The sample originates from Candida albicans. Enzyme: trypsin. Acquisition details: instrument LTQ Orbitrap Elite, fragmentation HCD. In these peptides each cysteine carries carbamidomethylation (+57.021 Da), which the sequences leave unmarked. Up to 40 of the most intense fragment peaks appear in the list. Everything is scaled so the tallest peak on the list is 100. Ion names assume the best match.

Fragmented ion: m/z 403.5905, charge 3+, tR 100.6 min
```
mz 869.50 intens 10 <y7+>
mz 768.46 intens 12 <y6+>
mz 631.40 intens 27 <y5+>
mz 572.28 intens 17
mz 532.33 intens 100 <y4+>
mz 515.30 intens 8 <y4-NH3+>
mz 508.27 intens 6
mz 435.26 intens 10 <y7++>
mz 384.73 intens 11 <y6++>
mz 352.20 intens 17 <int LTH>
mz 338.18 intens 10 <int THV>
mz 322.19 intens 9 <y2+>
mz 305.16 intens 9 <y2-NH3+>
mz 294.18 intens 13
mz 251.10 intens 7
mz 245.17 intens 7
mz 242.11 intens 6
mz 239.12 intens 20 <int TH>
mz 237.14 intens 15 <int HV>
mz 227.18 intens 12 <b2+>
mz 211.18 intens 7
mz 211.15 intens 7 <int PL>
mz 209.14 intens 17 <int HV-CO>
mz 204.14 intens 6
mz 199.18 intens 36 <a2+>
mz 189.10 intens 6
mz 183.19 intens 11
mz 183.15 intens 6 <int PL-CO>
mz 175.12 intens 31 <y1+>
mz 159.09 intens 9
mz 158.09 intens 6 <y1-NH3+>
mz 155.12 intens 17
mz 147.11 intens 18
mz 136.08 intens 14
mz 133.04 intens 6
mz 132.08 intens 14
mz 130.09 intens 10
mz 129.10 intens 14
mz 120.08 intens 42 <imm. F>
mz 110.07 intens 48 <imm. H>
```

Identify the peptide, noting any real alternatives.
ILLTHVPLFR
Match confidence: 99%

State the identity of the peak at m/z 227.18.
The ion b2+ accounts for m/z 227.18: the first 2 residues (IL), charge 1+.

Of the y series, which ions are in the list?
y1, y2, y4, y5, y6 and y7.

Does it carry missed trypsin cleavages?
No, none.